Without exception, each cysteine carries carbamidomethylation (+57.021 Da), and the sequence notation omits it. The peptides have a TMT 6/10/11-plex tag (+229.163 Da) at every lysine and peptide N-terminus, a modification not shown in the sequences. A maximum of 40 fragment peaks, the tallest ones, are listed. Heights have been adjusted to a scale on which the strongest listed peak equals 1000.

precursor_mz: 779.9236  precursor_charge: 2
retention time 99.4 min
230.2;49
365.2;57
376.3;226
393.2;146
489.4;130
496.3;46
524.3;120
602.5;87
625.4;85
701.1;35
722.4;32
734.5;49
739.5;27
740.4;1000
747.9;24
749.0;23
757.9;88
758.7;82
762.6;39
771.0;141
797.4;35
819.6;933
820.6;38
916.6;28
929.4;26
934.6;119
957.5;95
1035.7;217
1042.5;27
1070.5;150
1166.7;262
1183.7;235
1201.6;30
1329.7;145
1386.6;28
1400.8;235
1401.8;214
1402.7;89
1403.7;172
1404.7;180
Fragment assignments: 740.4 -> b4 | 819.6 -> y5 | 1166.7 -> y8 | 1183.7 -> b8 | 376.3 -> y1 | 1035.7 -> y7 | 1070.5 -> b7 | 393.2 -> b1 | 771.0 -> precursor-H2O++ | 489.4 -> y2 | 524.3 -> b2 | 934.6 -> y6 | 957.5 -> b6 | 602.5 -> y3 | 625.4 -> b3 | 365.2 -> a1 | 496.3 -> a2 | 762.6 -> y4 | 820.6 -> y5 M+1 | 797.4 -> b5 | 722.4 -> b4-H2O | 916.6 -> y6-H2O | 1042.5 -> a7 | 929.4 -> a6
Ranked matches: {"YMTDGCLLK": "99%"}
Modified residues: only the fixed ones
Intensity explained: 74%
Bonds covered: 8 of 8
Order taken from the database: none

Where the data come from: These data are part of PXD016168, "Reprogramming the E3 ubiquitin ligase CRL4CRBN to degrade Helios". The sample originates from Homo sapiens. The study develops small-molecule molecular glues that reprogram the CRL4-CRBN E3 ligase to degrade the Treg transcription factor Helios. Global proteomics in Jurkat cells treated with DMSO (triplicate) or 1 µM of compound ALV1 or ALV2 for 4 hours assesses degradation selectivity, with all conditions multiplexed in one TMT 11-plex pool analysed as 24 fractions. The sample: run type: fraction series; strain: Jurkat; material: cells; health: T-cell acute lymphoblastic leukemia cell line; time: 4 hours; tmt channels: vehicle (DMSO) x3, ALV1 1 µM, ALV2 1 µM; fraction: 9. For digestion, trypsin was used. Acquisition details: instrument Orbitrap Fusion Lumos, fragmentation CID. The fragment scans are low resolution (about ±0.5 m/z).